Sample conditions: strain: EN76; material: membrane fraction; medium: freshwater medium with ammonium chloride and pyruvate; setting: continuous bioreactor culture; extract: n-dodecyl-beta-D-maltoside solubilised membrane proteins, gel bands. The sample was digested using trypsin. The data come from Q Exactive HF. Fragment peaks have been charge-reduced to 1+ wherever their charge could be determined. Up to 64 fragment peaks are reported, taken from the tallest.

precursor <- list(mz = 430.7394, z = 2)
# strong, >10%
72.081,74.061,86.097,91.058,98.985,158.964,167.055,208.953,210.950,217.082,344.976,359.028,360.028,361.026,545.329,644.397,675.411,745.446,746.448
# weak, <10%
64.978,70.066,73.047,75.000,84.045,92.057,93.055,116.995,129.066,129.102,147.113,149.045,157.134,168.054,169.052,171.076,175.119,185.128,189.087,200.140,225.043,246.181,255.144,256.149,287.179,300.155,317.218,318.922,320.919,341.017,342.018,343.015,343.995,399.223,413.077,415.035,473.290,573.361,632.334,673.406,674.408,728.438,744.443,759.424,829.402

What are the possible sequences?
TDVIDAVK
P(correct): 99%
Alternatives: none

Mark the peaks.
147.11: y1 +K
246.18: y2 +V
317.22: y3 +A
545.33: y5 +ID
644.40: y6 +V
759.42: y7 +D
217.08: b2 +TD
129.10: y1-H2O
74.06: a1
189.09: a2
300.16: internal-IDA
399.22: internal-VIDA
72.08: immonium V
86.10: immonium L/I

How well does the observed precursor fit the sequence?
Against the calculated m/z of 430.7398, the error is -1.0 ppm.

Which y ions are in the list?
y1, y2, y3, y5, y6 and y7.